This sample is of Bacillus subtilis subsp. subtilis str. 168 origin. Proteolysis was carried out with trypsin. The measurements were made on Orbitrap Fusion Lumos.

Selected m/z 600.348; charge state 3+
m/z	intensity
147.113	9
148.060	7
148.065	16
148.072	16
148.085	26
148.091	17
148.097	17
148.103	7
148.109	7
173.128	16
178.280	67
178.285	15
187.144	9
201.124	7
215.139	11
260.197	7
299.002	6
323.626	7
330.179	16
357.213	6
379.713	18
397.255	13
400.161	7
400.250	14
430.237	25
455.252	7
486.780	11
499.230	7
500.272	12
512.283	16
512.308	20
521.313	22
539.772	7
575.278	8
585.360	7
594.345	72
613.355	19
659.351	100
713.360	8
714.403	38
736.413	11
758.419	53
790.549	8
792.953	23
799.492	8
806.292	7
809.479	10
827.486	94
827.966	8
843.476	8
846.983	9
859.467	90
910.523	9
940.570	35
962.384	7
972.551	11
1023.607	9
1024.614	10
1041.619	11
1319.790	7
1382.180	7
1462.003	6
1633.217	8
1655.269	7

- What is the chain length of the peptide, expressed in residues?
  Length: 15 residues.

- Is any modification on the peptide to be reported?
  None to report.

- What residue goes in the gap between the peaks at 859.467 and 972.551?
  The gap comes to 113.084. The residue that fits is leucine or isoleucine (L/I), residue mass 113.084.

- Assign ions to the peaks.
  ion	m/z
y1 +K	147.113
y2 +L	260.197
y3 +H	397.255
y4 +D	512.283
y5 +F	659.351
y5(2+)	330.179
y6 +V	758.419
y6(2+)	379.713
y7 +T	859.467
y7(2+)	430.237
y8 +L	972.551
y8(2+)	486.780
y12(2+)	736.413
y13(2+) +I	792.953
y14(2+) +T	843.476
b2 +LT	215.139
b5 +IKE	585.360
b6 +E	714.403
b7 +L	827.486
b8 +L	940.570
b9 +T	1041.619
b9(2+)	521.313
b7-H2O	809.479
b9-H2O	1023.607
b9-H2O(2+)	512.308
a2	187.144
a7	799.492
precursor-H2O(3+)	594.345
internal TV-CO	173.128
internal TV	201.124
internal FDH	400.161
internal VFDH	499.230
internal IKEE	500.272
b9-H2O 13C	1024.614

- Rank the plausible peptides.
  - LTIKEELLTVFDHLK [secure, 99%]